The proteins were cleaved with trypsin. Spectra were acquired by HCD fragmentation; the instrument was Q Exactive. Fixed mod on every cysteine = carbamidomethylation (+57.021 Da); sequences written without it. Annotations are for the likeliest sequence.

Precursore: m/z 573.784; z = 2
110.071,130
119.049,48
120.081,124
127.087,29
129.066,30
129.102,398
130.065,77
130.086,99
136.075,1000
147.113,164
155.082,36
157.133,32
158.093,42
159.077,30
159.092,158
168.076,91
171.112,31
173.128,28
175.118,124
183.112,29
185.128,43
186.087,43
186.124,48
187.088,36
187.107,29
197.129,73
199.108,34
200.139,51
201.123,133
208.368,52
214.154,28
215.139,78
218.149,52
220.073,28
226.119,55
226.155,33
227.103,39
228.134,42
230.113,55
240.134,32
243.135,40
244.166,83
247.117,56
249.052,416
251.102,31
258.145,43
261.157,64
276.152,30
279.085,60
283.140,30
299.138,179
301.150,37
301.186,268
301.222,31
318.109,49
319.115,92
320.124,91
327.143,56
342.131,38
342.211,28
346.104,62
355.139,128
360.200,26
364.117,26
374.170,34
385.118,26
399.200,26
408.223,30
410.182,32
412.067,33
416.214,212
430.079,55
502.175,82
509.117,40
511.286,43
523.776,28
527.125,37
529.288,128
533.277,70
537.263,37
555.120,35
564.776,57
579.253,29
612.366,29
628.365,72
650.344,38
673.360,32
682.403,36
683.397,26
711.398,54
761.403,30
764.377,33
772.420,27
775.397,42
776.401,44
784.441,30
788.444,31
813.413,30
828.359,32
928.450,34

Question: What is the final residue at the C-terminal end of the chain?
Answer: Lysine, K.

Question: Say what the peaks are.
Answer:
y1-H2O: 129.102
y1-NH3: 130.086
y1: 147.113
a2: 158.093
imm(W): 159.092
b2-H2O: 168.076
b2: 186.087
y2-H2O: 226.155
y2: 244.166
y3: 301.186
b3-NH3: 355.139
y4: 416.214
b4-NH3: 502.175
p-H2O^2+: 564.776
y6: 628.365
y7-CH4SO: 711.398
y7: 775.397
b7-H2O: 828.359

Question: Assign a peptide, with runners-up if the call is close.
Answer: QGWM(ox)VLN(deam)GPK (confidence 0.99)

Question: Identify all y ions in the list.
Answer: y1, y2, y3, y4, y6 and y7.